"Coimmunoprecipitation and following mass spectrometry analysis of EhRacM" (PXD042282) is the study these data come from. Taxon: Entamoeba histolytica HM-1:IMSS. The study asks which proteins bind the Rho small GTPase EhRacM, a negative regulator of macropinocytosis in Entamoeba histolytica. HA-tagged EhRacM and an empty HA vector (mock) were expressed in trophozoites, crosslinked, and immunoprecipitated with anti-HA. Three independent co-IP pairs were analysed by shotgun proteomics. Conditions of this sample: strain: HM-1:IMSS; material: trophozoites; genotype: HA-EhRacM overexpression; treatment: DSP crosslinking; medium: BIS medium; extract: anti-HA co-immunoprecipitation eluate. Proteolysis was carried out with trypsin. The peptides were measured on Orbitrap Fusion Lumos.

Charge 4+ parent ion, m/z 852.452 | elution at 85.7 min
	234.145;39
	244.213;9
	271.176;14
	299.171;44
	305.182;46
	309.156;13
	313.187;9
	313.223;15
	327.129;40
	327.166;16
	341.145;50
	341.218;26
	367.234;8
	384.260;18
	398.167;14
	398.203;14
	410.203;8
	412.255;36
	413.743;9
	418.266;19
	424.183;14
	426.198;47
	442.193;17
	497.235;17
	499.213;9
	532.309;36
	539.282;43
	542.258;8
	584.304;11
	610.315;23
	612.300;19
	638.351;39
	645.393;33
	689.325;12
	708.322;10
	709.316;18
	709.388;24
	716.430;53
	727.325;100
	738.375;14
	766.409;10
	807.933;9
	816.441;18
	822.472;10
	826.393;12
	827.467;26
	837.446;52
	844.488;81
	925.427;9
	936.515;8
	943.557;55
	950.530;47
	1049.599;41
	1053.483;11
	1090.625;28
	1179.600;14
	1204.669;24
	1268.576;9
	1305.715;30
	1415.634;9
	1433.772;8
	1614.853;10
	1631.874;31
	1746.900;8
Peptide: AGVIAPNDVIVPAGDTGLDPTQTNFVQALNIASK (high)
Theoretical neutral mass: 3405.7780 Da
Intensity explained: 76%
Bond coverage: 20 of 33
Protein match: 60S acidic ribosomal protein P0 (EHI_090400, B1N2Z3)
Order taken from the database: A1-I4, P6-D8, P12-L18, P20-T21, S33-K34
Assigned peaks:
mz,ion
234.145,y2
299.171,internal VQA
305.182,y3
309.156,internal PTQ-H2O
313.187,internal QAL
313.223,a4
327.129,internal PND
327.166,internal PTQ
341.145,internal PAGD
341.218,b4
384.260,a5
398.167,internal APND
412.255,b5
413.743,y8-H2O++
418.266,y4
426.198,internal PNDV
442.193,internal DPTQ
499.213,internal PAGDTG
532.309,y5
539.282,internal PNDVI
542.258,internal PTQTN
638.351,internal PNDVIV
645.393,y6
689.325,internal PTQTNF
716.430,y7
738.375,b8
807.933,y15-NH3++
816.441,y15++
827.467,y8-NH3
837.446,b9
844.488,y8
943.557,y9
950.530,b10
1049.599,b11
1090.625,y10
1179.600,y23++
1204.669,y11
1305.715,y12
1433.772,y13
1614.853,y15-NH3
1631.874,y15
1746.900,y16